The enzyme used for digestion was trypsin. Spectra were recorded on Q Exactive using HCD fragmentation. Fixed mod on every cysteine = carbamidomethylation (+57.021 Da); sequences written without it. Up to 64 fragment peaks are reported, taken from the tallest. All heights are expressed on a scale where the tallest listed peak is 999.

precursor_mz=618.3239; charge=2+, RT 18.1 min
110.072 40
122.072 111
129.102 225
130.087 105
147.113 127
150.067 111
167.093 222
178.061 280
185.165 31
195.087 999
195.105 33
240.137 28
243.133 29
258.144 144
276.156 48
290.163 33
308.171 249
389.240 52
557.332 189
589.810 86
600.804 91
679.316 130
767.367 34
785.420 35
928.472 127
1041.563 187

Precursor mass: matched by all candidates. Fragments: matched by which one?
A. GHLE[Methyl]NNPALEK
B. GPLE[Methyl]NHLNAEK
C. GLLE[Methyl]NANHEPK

Result: A, GHLE[Methyl]NNPALEK. Count of matched b and y ions: 11 for A, 3 for B and 2 for C.

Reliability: good
Ions assigned: b2 (195.087) | b3 (308.171) | y1-H2O (129.102) | a2 (167.093) | y5 (557.332) | y9 (1041.563) | y2-H2O (258.144) | b6 (679.316) | y8 (928.472) | y1 (147.113) | y1-NH3 (130.087) | y10 2+ (589.810) | y3 (389.240) | y2 (276.156) | imm. H (110.072) | y7 (785.420) | b3-H2O (290.163) | internal LE (243.133)